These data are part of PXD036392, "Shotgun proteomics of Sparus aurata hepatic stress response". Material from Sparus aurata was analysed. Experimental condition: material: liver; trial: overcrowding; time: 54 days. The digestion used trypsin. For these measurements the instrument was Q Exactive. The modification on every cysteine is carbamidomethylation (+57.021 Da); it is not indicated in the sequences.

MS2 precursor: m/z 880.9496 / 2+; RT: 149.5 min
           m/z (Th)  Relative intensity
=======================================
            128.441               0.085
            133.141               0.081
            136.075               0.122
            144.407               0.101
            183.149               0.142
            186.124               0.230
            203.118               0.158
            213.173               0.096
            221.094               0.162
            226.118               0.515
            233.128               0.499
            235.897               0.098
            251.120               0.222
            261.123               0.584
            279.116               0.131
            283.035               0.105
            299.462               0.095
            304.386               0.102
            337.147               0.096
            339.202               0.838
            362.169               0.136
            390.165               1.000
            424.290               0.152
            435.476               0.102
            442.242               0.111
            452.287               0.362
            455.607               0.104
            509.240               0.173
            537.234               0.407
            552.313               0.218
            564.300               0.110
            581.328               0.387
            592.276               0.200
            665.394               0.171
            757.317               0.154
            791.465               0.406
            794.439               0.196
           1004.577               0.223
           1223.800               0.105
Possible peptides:
1. NVPQLLEPIPYEFMA, probability 90%
Elemental formula: C83H125N17O23S | Calculated monoisotopic mass: 1759.8855 Da | Precursor error: -0.5 ppm | Share of listed intensity explained: 16% | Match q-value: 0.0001 | Protein: Large ribosomal subunit protein eL21 (RPL21, A0A671TYS8)
Ions assigned: [(136.08, "imm Y"), (186.12, "a2"), (221.09, "y2"), (552.31, "b5"), (665.39, "b6"), (757.32, "y6"), (794.44, "b7"), (1004.58, "b9")]